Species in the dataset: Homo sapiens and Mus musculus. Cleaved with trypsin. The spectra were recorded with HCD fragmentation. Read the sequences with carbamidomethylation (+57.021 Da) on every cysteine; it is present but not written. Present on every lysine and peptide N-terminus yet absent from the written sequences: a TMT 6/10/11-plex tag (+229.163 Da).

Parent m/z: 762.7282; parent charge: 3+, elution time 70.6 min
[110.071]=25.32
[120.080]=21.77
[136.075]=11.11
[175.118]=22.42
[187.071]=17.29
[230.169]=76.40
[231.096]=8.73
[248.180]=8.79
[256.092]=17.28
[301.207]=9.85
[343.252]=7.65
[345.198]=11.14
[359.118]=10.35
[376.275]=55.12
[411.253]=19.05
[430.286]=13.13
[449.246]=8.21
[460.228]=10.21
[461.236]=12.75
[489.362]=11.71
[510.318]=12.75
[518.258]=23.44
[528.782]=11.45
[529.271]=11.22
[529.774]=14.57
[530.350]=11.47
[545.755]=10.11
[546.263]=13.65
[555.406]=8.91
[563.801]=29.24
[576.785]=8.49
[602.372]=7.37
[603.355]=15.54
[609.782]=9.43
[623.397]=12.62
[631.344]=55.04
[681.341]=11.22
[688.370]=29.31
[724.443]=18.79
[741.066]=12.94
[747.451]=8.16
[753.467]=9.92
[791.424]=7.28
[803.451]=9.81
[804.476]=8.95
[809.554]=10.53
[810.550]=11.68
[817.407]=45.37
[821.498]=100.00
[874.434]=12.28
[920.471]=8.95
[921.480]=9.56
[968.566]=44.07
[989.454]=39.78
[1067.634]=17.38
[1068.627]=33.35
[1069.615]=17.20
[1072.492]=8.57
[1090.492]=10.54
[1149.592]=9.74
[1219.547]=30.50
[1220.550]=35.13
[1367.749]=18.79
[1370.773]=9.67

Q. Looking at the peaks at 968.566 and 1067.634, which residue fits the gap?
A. Gap 99.068: valine (V), residue mass 99.068.

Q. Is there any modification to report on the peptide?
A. The answer is no.

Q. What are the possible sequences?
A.
#1 ACGLGEGDTEVFPTLHVVR (99%)

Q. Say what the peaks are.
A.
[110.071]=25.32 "Imm-H"
[120.080]=21.77 "Imm-F"
[136.075]=11.11 "n/a"
[175.118]=22.42 "y1"
[187.071]=17.29 "internal GE"
[230.169]=76.40 "whole tag"
[231.096]=8.73 "internal TE"
[248.180]=8.79 "n/a"
[256.092]=17.28 "n/a"
[301.207]=9.85 "b1"
[343.252]=7.65 "n/a"
[345.198]=11.14 "n/a"
[359.118]=10.35 "internal GEGD"
[376.275]=55.12 "n/a"
[411.253]=19.05 "y7^2"
[430.286]=13.13 "n/a"
[449.246]=8.21 "internal PTLH"
[460.228]=10.21 "n/a"
[461.236]=12.75 "b2"
[489.362]=11.71 "n/a"
[510.318]=12.75 "y4"
[518.258]=23.44 "b3"
[528.782]=11.45 "n/a"
[529.271]=11.22 "n/a"
[529.774]=14.57 "n/a"
[530.350]=11.47 "n/a"
[545.755]=10.11 "n/a"
[546.263]=13.65 "n/a"
[555.406]=8.91 "n/a"
[563.801]=29.24 "n/a"
[576.785]=8.49 "n/a"
[602.372]=7.37 "n/a"
[603.355]=15.54 "n/a"
[609.782]=9.43 "n/a"
[623.397]=12.62 "y5"
[631.344]=55.04 "b4"
[681.341]=11.22 "n/a"
[688.370]=29.31 "b5"
[724.443]=18.79 "y6"
[741.066]=12.94 "n/a"
[747.451]=8.16 "n/a"
[753.467]=9.92 "n/a"
[791.424]=7.28 "n/a"
[803.451]=9.81 "n/a"
[804.476]=8.95 "y7-NH3"
[809.554]=10.53 "n/a"
[810.550]=11.68 "n/a"
[817.407]=45.37 "b6"
[821.498]=100.00 "y7"
[874.434]=12.28 "b7"
[920.471]=8.95 "n/a"
[921.480]=9.56 "n/a"
[968.566]=44.07 "y8"
[989.454]=39.78 "b8"
[1067.634]=17.38 "y9"
[1068.627]=33.35 "n/a"
[1069.615]=17.20 "n/a"
[1072.492]=8.57 "b9-H2O"
[1090.492]=10.54 "b9"
[1149.592]=9.74 "n/a"
[1219.547]=30.50 "b10"
[1220.550]=35.13 "b10+i"
[1367.749]=18.79 "n/a"
[1370.773]=9.67 "n/a"